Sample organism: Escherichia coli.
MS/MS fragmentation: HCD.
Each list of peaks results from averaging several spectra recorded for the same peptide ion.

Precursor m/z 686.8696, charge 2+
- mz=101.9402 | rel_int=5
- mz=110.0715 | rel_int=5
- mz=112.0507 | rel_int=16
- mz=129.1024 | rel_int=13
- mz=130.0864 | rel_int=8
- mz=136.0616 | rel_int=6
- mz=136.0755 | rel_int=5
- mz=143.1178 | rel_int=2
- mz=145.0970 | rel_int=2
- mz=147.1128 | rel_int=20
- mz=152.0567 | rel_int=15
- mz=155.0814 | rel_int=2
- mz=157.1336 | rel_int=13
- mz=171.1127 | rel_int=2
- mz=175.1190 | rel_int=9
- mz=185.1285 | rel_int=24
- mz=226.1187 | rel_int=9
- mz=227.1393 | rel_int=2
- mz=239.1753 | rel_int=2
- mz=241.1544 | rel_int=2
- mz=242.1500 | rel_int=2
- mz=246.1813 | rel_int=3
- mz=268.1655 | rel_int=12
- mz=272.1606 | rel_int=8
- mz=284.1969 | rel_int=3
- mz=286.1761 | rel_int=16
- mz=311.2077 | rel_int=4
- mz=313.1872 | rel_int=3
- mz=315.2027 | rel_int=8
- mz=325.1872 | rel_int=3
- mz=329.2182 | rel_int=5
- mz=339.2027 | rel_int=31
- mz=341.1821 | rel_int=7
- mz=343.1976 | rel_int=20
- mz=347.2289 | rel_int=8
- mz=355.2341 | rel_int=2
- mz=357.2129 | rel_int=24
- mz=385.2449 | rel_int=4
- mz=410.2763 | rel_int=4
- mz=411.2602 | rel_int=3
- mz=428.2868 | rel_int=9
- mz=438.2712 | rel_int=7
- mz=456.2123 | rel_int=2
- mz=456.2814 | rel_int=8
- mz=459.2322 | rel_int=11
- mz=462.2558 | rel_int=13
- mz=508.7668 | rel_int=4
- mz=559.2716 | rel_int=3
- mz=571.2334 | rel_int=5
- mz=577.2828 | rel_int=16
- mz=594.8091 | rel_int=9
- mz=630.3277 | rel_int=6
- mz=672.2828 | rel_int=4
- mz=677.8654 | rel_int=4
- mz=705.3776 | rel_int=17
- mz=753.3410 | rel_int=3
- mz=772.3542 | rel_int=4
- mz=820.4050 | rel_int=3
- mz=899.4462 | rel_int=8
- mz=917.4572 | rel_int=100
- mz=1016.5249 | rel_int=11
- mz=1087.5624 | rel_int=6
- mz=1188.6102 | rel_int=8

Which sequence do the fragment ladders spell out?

For precursor m/z 686.8696 and charge 2+: neutral mass 1371.725 Da.

The y series is read from the C-terminus and starts from water plus a proton (19.018):
y1 147.1128: +128.0950 = K
y2 246.1813: +99.0685 = V
y3 347.2289: +101.0476 = T
y4 462.2558: +115.0269 = D
y5 577.2828: +115.0270 = a gap consistent with D
y6 705.3776: +128.0948 = K
y7 820.4050: +115.0274 = D
y8 917.4572: +97.0522 = P
y9 1016.5249: +99.0677 = V
y10 1087.5624: +71.0375 = A
y11 1188.6102: +101.0478 = T
Gap between the last y ion and the whole peptide (MH+): 184.12 = possibly A + L/I

b series from the N-terminal end, starting value H+ (1.007):
b2 185.1285: +184.1212 = possibly A + L/I
b3 286.1761: +101.0476 = T
b4 357.2129: +71.0368 = A
b5 456.2814: +99.0685 = V

Partial sequence: <184.1212>TAVPDK<115.0270>DTVK.

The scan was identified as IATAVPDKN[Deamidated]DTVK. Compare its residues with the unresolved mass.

The gap of 184.1212 is IA, calculated 184.121.
The gap of 115.0270 is N[Deamidated], calculated 115.027.
Peptide mass: 1371.725 Da (calculated).

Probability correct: 99%
Fragment annotation: 129.1024 y(1)-H2O, 130.0864 y(1)-NH3, 143.1178 AV-CO internal, 147.1128 y(1), 157.1336 a(2), 171.1127 AV internal, 185.1285 b(2), 246.1813 y(2), 268.1655 b(3)-H2O, 272.1606 TAV internal, 286.1761 b(3), 329.2182 y(3)-H2O, 339.2027 b(4)-H2O, 341.1821 PDK internal, 343.1976 ATAV internal, 347.2289 y(3), 357.2129 b(4), 428.2868 a(5), 438.2712 b(5)-H2O, 456.2123 PDKN[Deamidated] internal, 456.2814 b(5), 459.2322 y(8) 2+, 462.2558 y(4), 508.7668 y(9) 2+, 559.2716 y(5)-H2O, 571.2334 PDKN[Deamidated]D internal, 577.2828 y(5), 594.8091 y(11) 2+, 630.3277 y(12) 2+, 672.2828 PDKN[Deamidated]DT internal, 677.8654 parent-H2O 2+, 705.3776 y(6), 820.4050 y(7), 899.4462 y(8)-H2O, 917.4572 y(8), 1016.5249 y(9), 1087.5624 y(10), 1188.6102 y(11)